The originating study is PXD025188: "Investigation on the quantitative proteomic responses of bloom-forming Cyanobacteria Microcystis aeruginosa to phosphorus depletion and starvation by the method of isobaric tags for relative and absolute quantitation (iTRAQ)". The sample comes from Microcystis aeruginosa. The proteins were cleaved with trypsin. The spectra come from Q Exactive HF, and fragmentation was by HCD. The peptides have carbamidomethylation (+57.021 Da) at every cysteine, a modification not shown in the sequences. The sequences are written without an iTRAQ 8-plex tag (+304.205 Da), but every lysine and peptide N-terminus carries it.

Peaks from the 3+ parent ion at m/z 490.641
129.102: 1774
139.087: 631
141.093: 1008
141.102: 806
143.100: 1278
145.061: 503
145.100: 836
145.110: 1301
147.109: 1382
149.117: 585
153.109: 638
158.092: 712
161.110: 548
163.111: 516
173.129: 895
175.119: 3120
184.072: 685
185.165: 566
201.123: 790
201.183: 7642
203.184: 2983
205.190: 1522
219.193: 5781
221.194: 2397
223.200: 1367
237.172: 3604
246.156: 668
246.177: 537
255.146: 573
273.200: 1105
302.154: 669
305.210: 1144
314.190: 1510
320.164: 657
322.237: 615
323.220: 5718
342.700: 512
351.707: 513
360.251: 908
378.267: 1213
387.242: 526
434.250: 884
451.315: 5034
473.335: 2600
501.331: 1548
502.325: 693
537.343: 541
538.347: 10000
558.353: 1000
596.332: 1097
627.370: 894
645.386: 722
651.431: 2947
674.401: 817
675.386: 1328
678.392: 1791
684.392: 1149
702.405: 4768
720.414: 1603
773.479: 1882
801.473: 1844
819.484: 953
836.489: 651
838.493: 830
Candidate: TIGSGVISK
Posterior probability: 98%
Modifications: only the fixed ones
Elemental formula: C51[13C]14H116N16[15N]2O19
Theoretical neutral mass: 1468.9075 Da
Neutral mass: 1468.901 Da
Peak assignments: 305.21 (intact tag), 378.27 (a1), 451.32 (y1), 501.33 (b2-H2O), 538.35 (y2), 558.35 (b3-H2O), 645.39 (b4-H2O), 651.43 (y3), 702.41 (b5-H2O), 720.41 (b5), 801.47 (b6-H2O), 819.48 (b6)